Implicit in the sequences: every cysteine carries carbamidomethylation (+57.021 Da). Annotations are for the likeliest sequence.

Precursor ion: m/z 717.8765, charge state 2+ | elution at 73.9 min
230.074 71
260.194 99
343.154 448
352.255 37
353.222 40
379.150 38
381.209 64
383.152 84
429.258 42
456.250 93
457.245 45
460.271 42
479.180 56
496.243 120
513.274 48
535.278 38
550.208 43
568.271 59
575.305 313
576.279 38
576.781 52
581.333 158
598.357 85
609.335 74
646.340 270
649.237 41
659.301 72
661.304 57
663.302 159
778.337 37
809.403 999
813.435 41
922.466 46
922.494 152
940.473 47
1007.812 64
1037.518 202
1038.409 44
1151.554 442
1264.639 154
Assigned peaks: y(2)+ 260.19; y(4)+ 460.27; y(5)+ 575.31; y(6)+ 646.34; y(7)+ 809.40; y(8)+ 922.49; y(9)+ 1037.52; y(10)+ 1151.55; y(10)++ 576.28; y(11)+ 1264.64; b(5)+ 513.27; b(4)-NH3+ 381.21; b(5)-NH3+ 496.24; b(6)-NH3+ 609.34; ND internal 230.07; y(10)++ iso1 576.78
Best hit: GLLNDIYADAEIK [99%]
Formula: C64H103N15O22 | Share of listed intensity explained: 63% | Bonds covered: 9 of 12 | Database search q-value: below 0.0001 | Measured neutral mass: 1433.738 Da

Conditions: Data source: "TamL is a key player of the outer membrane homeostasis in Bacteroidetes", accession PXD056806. Source species: Flavobacterium johnsoniae. Recorded for this sample: medium: CYE medium. The enzyme used for digestion was trypsin. The spectra were recorded on timsTOF Pro.